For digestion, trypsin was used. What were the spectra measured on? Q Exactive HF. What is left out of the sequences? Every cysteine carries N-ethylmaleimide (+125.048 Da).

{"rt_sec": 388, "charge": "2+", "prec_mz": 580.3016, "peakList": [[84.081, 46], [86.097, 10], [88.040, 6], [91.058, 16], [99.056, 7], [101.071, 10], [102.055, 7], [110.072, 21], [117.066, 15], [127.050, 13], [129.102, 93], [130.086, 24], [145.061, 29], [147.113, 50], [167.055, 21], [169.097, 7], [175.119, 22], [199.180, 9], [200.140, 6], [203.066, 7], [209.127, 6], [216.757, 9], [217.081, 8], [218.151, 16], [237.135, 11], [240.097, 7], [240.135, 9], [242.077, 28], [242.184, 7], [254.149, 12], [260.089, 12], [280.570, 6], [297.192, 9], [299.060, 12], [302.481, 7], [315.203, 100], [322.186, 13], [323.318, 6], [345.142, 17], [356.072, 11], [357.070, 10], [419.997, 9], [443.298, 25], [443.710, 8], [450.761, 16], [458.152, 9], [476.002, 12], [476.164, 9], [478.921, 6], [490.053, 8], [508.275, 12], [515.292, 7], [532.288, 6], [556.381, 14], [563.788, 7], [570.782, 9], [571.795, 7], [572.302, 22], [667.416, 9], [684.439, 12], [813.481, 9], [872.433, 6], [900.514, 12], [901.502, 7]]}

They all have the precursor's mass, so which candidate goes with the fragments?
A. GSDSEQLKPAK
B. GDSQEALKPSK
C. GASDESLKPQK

GSDSEQLKPAK, option A.

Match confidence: 0.99
What each peak is: y3 = 315.203 | y1-H2O = 129.102 | y1 = 147.113 | K-NH3 immonium = 84.081 | b2 = 145.061 | b3-H2O = 242.077 | y4 = 443.298 | y1-NH3 = 130.086 | internal-SEQ = 345.142 | y2 = 218.151 | y8 2+ = 450.761 | a2 = 117.066 | y5 = 556.381 | b2-H2O = 127.050 | y6 = 684.439 | y9 2+ = 508.275 | y8 = 900.514 | b3 = 260.089 | Q immonium = 101.071 | L/I immonium = 86.097 | y3-H2O = 297.192 | b5 = 476.164 | b5-H2O = 458.152 | y7 = 813.481 | y6-NH3 = 667.416 | internal-SE = 217.081 | internal-PA = 169.097 | E immonium = 102.055 | internal-SD = 203.066 | internal-LK = 242.184 | D immonium = 88.040 | y2-H2O = 200.140